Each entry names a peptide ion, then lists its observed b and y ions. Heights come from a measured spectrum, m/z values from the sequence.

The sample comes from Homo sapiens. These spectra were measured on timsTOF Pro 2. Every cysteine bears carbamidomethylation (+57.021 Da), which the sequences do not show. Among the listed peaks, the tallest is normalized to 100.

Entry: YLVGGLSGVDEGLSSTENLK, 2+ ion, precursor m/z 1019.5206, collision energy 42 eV
277.155 60% = b2+, 376.223 72% = b3+, 433.245 64% = b4+, 490.266 49% = b5+, 503.282 47% = y4+,
603.350 100% = b6+, 604.330 42% = y5+, 690.382 61% = b7+, 691.362 77% = y6+, 747.404 71% = b8+,
778.394 40% = y7+, 846.472 8% = b9+, 948.500 54% = y9+, 1077.542 26% = y10+, 1192.569 83% = y11+,
1260.647 8% = b13+, 1348.659 46% = y13+, 1434.711 34% = b15+

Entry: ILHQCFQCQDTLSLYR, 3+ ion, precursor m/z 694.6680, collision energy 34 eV
492.293 36% = b4+, 642.306 86% = y10++, 716.311 36% = b11++, 772.853 52% = b12++, 872.911 100% = b14++,
927.451 85% = b7+, 928.414 76% = y14++, 984.956 57% = y15++, 1431.614 19% = b11+

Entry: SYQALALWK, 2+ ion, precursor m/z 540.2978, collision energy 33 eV
333.192 64% = y2+, 379.161 100% = b3+, 446.276 39% = y3+, 517.313 68% = y4+, 630.397 31% = y5+,
701.434 53% = y6+, 829.493 55% = y7+

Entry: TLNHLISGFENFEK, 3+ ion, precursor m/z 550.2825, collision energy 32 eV
423.224 61% = y3+, 466.241 64% = b4+, 537.267 78% = y4+, 579.325 35% = b5+, 666.309 88% = y5+,
813.378 100% = y6+, 870.399 55% = y7+, 957.431 94% = y8+, 1070.515 64% = y9+, 1183.599 41% = y10+

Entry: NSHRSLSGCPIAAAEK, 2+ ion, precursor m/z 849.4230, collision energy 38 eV
276.155 100% = y2+, 347.193 62% = y3+, 582.274 71% = b5+, 695.358 36% = b6+, 1003.488 25% = y10+,
1116.572 71% = y11+, 1203.604 9% = y12+, 1351.654 37% = b13+, 1422.691 51% = b14+